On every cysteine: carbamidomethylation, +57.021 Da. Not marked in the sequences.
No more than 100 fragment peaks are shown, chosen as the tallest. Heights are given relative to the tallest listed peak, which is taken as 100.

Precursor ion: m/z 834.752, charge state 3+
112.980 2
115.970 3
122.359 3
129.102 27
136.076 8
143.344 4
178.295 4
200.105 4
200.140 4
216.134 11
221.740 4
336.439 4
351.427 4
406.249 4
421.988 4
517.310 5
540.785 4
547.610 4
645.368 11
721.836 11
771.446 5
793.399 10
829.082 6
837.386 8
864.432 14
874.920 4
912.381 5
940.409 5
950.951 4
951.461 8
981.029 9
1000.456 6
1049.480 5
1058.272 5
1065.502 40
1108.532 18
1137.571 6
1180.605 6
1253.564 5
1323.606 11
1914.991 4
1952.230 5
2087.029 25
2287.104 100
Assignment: no peptide assigned
Observed mass: 2501.234 Da

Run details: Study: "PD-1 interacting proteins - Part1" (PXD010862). The sample was sourced from Mus musculus. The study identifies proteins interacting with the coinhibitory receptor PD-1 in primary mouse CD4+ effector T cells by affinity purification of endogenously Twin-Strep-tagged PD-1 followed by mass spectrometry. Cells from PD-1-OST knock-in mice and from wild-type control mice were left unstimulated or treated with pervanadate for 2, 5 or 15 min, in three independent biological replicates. Experimental condition: material: CD4+ effector T cells; extract: Strep-Tactin affinity purification of PD-1 complexes. Digestion was done with trypsin. Instrument used: Orbitrap Fusion Lumos. Peaks come from MaxQuant's processed lists, in which most multiply charged fragments are given as 1+.